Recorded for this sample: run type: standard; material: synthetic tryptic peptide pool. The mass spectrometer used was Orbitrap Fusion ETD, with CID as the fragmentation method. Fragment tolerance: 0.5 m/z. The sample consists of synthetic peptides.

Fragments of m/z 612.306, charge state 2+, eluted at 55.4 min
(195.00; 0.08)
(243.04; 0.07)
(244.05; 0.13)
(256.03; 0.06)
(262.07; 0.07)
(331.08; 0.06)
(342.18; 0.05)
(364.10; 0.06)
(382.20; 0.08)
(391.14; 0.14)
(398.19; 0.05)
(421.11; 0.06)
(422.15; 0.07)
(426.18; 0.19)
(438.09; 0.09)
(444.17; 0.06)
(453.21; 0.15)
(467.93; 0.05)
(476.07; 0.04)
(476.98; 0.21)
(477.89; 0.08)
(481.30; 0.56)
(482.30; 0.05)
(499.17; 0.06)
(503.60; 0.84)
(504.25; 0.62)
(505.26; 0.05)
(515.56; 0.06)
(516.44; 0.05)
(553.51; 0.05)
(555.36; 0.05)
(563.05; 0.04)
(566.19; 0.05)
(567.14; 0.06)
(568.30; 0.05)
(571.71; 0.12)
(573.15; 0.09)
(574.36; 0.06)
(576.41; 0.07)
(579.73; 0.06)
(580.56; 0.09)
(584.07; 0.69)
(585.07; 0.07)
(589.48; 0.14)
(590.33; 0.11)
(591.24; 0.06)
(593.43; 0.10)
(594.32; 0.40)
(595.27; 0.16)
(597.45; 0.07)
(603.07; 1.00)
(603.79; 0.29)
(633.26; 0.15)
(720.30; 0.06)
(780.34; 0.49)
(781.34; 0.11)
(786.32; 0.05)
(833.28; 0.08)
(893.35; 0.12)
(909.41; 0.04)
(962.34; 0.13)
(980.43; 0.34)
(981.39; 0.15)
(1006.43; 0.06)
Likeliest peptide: GWSIFELESR
Est. probability: 99%
Close rivals: n/a
Molecular formula: C56H82N14O17; Cleavages seen: 8 of 9; Measured neutral mass: 1222.597 Da; Stretches of unproven order: S9-R10
Ion assignments: 603.07 parent-H2O++; 584.07 y9++; 504.25 y4; 780.34 y6; 980.43 y8; 426.18 b4-H2O; 981.39 y8 isotope; 633.26 y5; 391.14 y3; 244.05 b2; 962.34 b8; 893.35 y7; 781.34 y6 isotope; 573.15 b5-H2O; 833.28 b7; 262.07 y2; 444.17 b4; 720.30 b6; 331.08 b3; 591.24 b5; 505.26 y4 isotope